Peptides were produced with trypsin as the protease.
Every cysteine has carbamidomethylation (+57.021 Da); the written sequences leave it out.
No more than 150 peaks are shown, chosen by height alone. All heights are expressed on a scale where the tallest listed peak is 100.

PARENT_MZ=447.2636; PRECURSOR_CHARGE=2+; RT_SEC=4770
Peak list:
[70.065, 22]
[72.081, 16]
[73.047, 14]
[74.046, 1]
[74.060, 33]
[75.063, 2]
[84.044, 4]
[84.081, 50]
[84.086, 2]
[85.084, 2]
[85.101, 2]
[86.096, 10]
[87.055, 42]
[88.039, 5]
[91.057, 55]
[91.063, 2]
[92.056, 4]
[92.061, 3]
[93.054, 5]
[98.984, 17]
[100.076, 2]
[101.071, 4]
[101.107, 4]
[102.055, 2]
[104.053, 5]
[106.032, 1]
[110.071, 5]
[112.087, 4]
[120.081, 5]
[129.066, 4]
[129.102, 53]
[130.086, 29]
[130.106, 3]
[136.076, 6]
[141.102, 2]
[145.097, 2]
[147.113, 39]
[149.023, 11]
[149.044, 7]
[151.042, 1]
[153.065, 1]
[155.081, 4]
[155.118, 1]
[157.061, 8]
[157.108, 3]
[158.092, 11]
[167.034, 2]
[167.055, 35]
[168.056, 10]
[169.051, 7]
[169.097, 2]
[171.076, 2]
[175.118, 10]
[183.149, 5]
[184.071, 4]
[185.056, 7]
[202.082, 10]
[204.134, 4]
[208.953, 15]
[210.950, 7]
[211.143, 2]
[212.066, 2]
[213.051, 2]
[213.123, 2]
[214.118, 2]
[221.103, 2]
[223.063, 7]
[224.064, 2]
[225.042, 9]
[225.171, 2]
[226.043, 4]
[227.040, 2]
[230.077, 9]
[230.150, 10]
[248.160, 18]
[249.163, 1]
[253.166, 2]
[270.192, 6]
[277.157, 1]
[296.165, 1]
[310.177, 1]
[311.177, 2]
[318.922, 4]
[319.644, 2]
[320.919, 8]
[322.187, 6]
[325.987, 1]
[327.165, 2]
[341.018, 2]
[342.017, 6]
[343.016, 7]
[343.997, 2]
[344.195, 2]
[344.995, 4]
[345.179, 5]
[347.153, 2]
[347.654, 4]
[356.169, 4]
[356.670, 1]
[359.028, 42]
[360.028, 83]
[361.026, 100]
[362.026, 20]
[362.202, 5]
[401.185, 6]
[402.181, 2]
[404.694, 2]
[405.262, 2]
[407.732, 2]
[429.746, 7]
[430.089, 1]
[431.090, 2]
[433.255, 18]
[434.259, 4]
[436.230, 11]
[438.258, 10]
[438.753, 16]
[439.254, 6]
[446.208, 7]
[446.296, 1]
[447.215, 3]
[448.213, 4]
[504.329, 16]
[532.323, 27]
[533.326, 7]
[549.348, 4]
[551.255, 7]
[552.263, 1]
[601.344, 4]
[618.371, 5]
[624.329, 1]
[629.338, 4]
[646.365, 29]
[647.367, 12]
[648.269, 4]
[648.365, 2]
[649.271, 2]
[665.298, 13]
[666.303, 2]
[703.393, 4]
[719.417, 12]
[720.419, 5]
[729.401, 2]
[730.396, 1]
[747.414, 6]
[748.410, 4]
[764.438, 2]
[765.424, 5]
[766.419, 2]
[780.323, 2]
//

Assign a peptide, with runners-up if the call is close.
RIYVNTK [0.98]

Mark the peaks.
72.081 immonium V; 74.060 immonium T; 75.063 immonium T 13C; 84.081 immonium K-NH3; 85.084 immonium K-NH3 13C; 86.096 immonium L/I; 87.055 immonium N; 101.107 immonium K; 112.087 immonium R-NH3; 129.102 y1-H2O; 130.086 y1-NH3; 130.106 y1-H2O 13C; 136.076 immonium Y; 147.113 y1; 230.150 y2-H2O; 248.160 y2; 249.163 y2 13C; 253.166 b2-NH3; 270.192 b2; 344.195 y3-H2O; 345.179 y3-NH3; 362.202 y3; 405.262 a3; 433.255 b3; 434.259 b3 13C; 438.258 parent-H2O²⁺; 438.753 parent-NH3²⁺; 439.254 parent-NH3²⁺ 13C; 504.329 a4; 532.323 b4; 533.326 b4 13C; 618.371 a5; 624.329 y5; 629.338 b5-NH3; 646.365 b5; 647.367 b5 13C; 648.365 b5 13C2; 719.417 a6; 720.419 a6 13C; 729.401 b6-H2O; 747.414 b6

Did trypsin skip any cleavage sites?
1, C-terminal to R1.

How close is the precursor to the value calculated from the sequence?
That is an error of -0.5 ppm, since the calculated m/z is 447.2638.

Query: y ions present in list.
y1, y2, y3 and y5.

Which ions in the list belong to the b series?
b2, b3, b4, b5 and b6.